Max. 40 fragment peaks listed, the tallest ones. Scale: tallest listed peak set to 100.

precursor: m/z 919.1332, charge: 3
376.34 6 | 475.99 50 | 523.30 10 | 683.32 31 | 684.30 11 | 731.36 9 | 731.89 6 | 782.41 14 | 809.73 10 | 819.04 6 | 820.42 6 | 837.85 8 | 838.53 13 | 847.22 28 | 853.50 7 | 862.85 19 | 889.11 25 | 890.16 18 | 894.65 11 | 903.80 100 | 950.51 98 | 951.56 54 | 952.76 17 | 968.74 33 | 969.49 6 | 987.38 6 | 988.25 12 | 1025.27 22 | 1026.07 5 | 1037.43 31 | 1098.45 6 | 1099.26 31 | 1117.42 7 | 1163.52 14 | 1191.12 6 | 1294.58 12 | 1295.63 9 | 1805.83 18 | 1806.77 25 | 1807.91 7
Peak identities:
y1 +K(tmt): 376.34
y2 +F: 523.30
y3 +C(cam): 683.32
y4 +V: 782.41
y5 +A: 853.50
y6 +P: 950.51
y6²⁺: 475.99
y11²⁺: 731.36
y15²⁺: 968.74
y16²⁺ +I: 1025.27
y17²⁺ +F: 1098.45
y18²⁺ +E: 1163.52
b7: 820.42
b11: 1294.58
b15²⁺: 847.22
b16 +I: 1805.83
b16²⁺: 903.80
b18²⁺ +PA: 987.38
b19²⁺ +V: 1037.43
b20²⁺ +C(cam): 1117.42
b16-H2O²⁺: 894.65
y12²⁺ or b14-H2O²⁺: 809.73
y3 M+1: 684.30
y6 M+1: 951.56
b11 M+1: 1295.63
Plausible peptides:
* LGPYEFIC(cam)TGRPDEGIPAVC(cam)FK(tmt) (confidence 99%)
Formula: C122[13C]4H192N29[15N]O35S2
Calculated monoisotopic mass: 2754.3712 Da
Precursor error: +2.4 ppm
Explained intensity: 75%
Cleavages seen: 12 of 21
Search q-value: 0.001
Measured neutral mass: 2754.378 Da
Order not fixed by the main ion series: L1-Y4, C8-R11, P12-G15

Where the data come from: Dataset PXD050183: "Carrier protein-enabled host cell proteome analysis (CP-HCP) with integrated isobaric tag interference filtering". This sample is of Escherichia coli origin. Peptides were generated by digestion with trypsin. Fragment spectra were generated by CID and measured on Orbitrap Fusion. MS2 resolution: low (0.5 m/z tolerance).